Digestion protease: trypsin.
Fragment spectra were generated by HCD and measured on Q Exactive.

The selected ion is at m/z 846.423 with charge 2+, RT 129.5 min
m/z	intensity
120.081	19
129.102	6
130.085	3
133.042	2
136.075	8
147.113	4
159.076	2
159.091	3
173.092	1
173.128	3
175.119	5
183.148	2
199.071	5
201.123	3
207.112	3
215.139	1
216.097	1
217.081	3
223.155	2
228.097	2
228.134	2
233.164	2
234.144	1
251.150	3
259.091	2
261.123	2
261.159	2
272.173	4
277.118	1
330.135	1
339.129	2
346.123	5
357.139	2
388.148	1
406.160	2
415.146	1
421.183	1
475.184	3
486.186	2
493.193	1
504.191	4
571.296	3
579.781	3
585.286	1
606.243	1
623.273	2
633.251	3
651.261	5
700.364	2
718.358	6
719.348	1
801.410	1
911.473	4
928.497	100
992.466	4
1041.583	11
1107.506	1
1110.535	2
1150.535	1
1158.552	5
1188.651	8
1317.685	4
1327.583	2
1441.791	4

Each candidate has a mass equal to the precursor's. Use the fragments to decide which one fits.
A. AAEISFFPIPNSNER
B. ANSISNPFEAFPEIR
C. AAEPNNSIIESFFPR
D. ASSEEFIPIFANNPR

Candidate D.

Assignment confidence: confident, 99%
Marked peaks: 928.497 y8 | 120.081 imm. F | 1041.583 y9 | 1188.651 y10 | 718.358 y6 | 175.119 y1 | 346.123 int SEE | 651.261 b6 | 199.071 int SE-H2O | 272.173 y2 | 1317.685 y11 | 504.191 b5 | 911.473 y8-NH3 | 571.296 y5 | 633.251 b6-H2O | 217.081 int SE | 406.160 int EEF | 233.164 int FI-CO | 259.091 int EE | 486.186 b5-H2O | 159.076 b2 | 228.097 b3-H2O | 261.159 int FI | 357.139 b4-H2O | 493.193 int SEEF | 388.148 int EEF-H2O | 277.118 int EF